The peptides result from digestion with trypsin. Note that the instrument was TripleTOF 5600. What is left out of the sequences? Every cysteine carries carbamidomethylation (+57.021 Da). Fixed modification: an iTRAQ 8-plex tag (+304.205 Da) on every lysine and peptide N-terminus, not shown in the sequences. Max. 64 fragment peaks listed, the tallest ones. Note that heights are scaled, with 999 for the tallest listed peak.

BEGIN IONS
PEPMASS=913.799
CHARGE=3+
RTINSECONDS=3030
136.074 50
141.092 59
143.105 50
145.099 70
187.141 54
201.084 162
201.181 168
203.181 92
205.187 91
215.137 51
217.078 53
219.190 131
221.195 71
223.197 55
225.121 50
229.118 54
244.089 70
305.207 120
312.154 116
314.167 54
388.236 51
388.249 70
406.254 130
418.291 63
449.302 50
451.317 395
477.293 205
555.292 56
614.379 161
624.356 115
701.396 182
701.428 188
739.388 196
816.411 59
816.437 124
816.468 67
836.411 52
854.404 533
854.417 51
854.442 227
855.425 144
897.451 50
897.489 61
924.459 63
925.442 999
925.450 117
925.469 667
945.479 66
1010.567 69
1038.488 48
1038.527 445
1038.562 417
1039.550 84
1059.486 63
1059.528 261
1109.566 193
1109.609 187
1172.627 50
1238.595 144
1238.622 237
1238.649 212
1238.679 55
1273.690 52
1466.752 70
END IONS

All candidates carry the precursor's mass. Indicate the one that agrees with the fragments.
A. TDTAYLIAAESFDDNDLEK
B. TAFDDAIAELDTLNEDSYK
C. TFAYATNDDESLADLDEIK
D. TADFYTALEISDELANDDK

Candidate B. Matching the b and y ions to the spectrum gives 3 for A, 16 for B, 3 for C and 4 for D.

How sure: very strong, 99%
Peaks accounted for: y1 +K (451.317) | y2 +Y (614.379) | y4 +DS (816.437) | y5 +E (945.479) | y6 +N (1059.528) | y7 +L (1172.627) | b1 +T (406.254) | b2 +A (477.293) | b3 +F (624.356) | b4 +D (739.388) | b5 +D (854.417) | b6 +A (925.450) | b7 +I (1038.527) | b8 +A (1109.566) | b9 +E (1238.622) | b11 +LD (1466.752) | b5-H2O (836.411) | a2 (449.302) | int IAE (314.167) | immonium Y (136.074)